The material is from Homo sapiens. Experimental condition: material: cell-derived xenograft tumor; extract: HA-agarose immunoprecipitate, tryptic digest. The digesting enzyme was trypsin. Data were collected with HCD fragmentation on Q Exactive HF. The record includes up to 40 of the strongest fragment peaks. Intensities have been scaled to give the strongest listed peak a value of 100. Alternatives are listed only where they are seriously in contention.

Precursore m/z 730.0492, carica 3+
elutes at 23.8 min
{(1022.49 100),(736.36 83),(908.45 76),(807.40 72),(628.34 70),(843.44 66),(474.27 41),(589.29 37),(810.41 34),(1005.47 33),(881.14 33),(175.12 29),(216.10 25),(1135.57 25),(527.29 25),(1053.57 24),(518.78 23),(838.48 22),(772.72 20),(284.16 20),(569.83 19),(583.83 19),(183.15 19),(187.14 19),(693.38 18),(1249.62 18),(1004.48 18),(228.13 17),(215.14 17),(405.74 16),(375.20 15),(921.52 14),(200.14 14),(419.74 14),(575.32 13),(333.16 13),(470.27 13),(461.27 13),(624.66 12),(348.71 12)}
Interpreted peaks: -
Candidates: none found
Precursor neutral mass: 2187.126 Da